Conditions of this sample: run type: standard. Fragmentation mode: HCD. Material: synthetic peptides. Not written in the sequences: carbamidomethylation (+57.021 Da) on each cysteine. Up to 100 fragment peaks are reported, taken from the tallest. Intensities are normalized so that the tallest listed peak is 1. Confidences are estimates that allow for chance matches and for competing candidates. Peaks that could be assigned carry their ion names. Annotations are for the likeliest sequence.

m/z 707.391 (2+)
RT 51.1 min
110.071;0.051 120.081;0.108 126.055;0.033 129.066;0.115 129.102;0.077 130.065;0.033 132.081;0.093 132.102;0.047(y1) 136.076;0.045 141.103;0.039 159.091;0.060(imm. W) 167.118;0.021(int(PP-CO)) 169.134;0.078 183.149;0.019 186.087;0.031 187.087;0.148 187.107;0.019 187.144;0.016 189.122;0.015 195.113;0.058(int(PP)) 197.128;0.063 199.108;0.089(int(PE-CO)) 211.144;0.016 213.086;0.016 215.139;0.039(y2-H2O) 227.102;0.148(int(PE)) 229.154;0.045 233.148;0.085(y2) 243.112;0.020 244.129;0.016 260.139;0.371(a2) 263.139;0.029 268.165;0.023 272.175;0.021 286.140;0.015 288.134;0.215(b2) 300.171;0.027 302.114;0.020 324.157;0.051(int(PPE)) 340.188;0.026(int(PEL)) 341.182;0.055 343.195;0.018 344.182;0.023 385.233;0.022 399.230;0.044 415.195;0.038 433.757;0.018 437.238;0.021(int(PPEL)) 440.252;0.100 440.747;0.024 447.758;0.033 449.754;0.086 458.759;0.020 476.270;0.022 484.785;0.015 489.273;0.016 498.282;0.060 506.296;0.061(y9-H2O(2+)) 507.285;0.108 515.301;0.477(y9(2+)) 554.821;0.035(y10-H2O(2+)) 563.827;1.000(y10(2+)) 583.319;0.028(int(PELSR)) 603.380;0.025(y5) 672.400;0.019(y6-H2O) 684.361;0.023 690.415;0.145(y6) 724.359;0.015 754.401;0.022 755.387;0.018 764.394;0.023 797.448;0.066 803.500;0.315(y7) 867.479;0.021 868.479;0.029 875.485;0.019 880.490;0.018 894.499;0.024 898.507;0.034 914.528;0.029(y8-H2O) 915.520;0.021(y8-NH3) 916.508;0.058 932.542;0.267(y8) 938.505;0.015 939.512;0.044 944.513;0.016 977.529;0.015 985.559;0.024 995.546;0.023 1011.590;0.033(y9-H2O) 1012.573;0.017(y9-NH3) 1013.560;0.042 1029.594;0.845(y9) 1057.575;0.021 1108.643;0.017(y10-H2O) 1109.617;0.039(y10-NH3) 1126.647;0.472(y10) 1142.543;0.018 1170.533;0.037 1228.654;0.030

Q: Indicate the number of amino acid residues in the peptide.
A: Peptide length = 12 residues.

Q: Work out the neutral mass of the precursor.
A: 1412.767 Da, where the mass equals 2 times (m/z − 1.00728).

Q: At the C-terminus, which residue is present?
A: Leucine or isoleucine, i.e. L/I.

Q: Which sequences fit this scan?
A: TWPPELSRTLTL (firm)

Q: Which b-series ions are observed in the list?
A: b2.